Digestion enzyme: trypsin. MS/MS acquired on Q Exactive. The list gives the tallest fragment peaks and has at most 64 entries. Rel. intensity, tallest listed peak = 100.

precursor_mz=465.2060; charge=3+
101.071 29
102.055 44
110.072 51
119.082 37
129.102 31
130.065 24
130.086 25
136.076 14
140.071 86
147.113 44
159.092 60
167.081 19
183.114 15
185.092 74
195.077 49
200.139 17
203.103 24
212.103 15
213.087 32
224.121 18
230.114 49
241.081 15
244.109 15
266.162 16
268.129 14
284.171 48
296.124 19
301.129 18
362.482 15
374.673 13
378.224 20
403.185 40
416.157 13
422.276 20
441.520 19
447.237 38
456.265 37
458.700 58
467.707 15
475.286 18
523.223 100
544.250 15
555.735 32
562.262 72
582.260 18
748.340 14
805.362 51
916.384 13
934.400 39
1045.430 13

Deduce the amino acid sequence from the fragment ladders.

The precursor at m/z 465.2060, charge 3+, has a neutral mass of 1392.596 Da.

y ladder as read from the C-terminus, with water plus a proton (19.018) as the base:
y1 147.113: +128.095 = K
y2 284.171: +137.058 = H
y3 447.237: +163.066 = Y
y4 562.262: +115.025 = D
y5 748.340: +186.078 = W
y6 805.362: +57.022 = G
y7 934.400: +129.038 = E
Spacing between the final y ion and MH+: 459.20 = residues not identified by this step

Combined: <459.20>EGWDYHK. These steps give only the mass of each gap.

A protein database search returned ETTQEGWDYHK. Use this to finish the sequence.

ETTQ accounts for the 459.20 gap (calc. 459.197).
Total: 1392.595 Da calculated, 1392.596 Da from the precursor.

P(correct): 99%
Identified fragments:
mz,ion
523.223,y8-NH3++
562.262,y4+
159.092,imm(W)
458.700,y7-H2O++
110.072,imm(H)
805.362,y6+
230.114,internal TQ
284.171,y2+
102.055,a1+
147.113,y1+
403.185,y6++
934.400,y7+
447.237,y3+
213.087,b2-H2O+
129.102,y1-H2O+
101.071,imm(Q)
130.086,y1-NH3+
203.103,a2+
224.121,y3++
301.129,internal YH
582.260,y9++
266.162,y2-H2O+
212.103,internal TQ-H2O
244.109,internal GW
467.707,y7++
544.250,y4-H2O+
136.076,imm(Y)
748.340,y5+
374.673,y5++
416.157,internal DYH
1045.430,y8-NH3+